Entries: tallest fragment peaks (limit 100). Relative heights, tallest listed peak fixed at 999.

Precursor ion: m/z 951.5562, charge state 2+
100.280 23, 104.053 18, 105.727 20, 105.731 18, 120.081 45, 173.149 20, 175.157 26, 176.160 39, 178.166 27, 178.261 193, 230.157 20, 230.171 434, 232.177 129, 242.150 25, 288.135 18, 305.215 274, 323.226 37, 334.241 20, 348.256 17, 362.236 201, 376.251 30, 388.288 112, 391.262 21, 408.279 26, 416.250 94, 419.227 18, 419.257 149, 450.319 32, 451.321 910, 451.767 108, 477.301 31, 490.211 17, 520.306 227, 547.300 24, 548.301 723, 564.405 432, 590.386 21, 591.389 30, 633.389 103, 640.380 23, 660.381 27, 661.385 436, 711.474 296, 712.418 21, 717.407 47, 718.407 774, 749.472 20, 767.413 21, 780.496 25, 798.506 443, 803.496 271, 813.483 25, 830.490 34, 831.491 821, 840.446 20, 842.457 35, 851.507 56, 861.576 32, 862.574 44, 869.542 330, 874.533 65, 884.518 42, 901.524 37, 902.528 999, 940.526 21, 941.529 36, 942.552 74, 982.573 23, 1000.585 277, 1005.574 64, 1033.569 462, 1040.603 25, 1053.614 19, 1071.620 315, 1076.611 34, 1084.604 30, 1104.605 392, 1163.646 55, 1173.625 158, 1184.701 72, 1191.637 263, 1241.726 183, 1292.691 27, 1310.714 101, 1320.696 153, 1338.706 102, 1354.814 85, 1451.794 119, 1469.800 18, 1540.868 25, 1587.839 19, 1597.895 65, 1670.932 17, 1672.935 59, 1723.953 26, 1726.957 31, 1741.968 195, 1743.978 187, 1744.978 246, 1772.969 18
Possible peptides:
* [+304.2071]-GGELGLAMASFLK[+304.2071], probability 99%
Formula: C74[13C]14H146N16[15N]4O23S; Mass error: +1.9 ppm; Share of listed intensity explained: 78%; Backbone bonds with an ion: 12 of 12; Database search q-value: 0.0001; Order not fixed by the main ion series: none
Marked peaks: {"104.053": "M immonium", "120.081": "F immonium", "242.150": "GLA internal", "305.215": "intact tag", "334.241": "a1", "362.236": "b1", "391.262": "a2", "419.227": "ASFL internal", "419.257": "b2", "451.321": "y1", "520.306": "a3", "548.301": "b3", "564.405": "y2", "633.389": "a4", "661.385": "b4", "711.474": "y3", "718.407": "b5", "780.496": "y4-H2O", "798.506": "y4", "803.496": "a6", "813.483": "b6-H2O", "831.491": "b6", "869.542": "y5", "874.533": "a7", "884.518": "b7-H2O", "902.528": "b7", "942.552": "parent-H2O++", "982.573": "y6-H2O", "1000.585": "y6", "1005.574": "a8", "1033.569": "b8", "1053.614": "y7-H2O", "1071.620": "y7", "1076.611": "a9", "1104.605": "b9", "1163.646": "a10", "1173.625": "b10-H2O", "1184.701": "y8", "1191.637": "b10", "1241.726": "y9", "1310.714": "a11", "1320.696": "b11-H2O", "1338.706": "b11", "1354.814": "y10", "1451.794": "b12", "1540.868": "y12"}

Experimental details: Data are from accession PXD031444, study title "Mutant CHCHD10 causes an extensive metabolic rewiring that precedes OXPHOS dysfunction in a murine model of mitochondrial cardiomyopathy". The sample derives from Mus musculus. The sample: material: heart. Proteins were proteolysed with trypsin. The fragmentation method was HCD, and the measurements were made on Orbitrap Fusion Lumos.